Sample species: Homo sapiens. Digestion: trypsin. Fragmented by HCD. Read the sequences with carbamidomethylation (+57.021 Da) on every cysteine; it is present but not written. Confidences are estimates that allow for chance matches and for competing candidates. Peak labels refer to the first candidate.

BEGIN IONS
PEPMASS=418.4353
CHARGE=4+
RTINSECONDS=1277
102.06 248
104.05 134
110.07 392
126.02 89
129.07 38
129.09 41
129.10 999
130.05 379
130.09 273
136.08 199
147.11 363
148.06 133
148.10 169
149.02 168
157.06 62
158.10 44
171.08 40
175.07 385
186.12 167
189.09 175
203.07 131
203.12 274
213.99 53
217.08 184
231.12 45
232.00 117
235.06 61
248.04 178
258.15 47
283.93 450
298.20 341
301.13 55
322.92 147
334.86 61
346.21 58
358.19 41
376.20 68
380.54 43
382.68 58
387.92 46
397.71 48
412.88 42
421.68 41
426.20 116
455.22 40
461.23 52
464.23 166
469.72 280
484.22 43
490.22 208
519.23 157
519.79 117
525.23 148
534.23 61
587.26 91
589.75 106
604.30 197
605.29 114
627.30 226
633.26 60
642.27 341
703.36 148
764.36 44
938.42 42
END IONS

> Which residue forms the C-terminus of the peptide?
K, lysine.

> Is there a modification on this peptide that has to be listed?
Nope.

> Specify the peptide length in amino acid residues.
Residues: 15.

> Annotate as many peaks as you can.
- 147.11: y1
- 464.23: y4
- 627.30: y5
- 764.36: y6
- 382.68: y6++
- 426.20: y7++
- 938.42: y8
- 469.72: y8++
- 534.23: y9++
- 642.27: y11++
- 490.22: y13+++
- 519.23: y14+++
- 203.07: b2
- 129.10: y1-H2O
- 130.09: y1-NH3
- 258.15: y2-H2O
- 525.23: y9-H2O++
- 589.75: y10-H2O++
- 633.26: y11-H2O++
- 175.07: a2
- 102.06: Imm-E
- 110.07: Imm-H
- 136.08: Imm-Y

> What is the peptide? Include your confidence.
DSGKSEESSHYSTEK (prob. 99%)

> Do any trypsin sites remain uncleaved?
1 missed, following K4.